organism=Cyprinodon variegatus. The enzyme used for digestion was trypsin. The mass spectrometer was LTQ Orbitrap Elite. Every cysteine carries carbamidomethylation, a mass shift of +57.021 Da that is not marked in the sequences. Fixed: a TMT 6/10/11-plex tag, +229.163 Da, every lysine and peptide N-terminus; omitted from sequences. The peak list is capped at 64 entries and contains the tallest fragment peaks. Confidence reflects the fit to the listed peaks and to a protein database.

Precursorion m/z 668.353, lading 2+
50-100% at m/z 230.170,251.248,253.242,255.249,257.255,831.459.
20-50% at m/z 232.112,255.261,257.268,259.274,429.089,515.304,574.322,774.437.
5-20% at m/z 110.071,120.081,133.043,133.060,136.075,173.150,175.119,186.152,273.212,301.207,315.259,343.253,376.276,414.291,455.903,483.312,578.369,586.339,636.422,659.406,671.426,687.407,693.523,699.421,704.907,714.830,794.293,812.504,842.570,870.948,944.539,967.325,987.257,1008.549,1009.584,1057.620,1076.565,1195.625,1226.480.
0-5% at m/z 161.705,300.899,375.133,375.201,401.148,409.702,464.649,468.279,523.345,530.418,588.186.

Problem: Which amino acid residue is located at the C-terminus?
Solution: Residue: asparagine (N).

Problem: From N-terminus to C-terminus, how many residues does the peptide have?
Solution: It has 10 residues.

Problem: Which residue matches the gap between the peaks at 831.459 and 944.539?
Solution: A difference of 113.080 is observed; it matches leucine or isoleucine (L/I), residue mass 113.084.

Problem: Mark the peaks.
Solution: {"133.06": "y1", "301.21": "b1", "414.29": "b2", "574.32": "b3", "687.41": "b4", "774.44": "b5", "831.46": "b6", "944.54": "b7", "375.13": "y3-NH3", "273.21": "a1", "659.41": "a4", "133.04": "C(cam) immonium", "230.17": "intact tag"}

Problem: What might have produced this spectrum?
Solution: AICLSGICVN (99%)

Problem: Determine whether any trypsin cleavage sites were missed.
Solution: None present.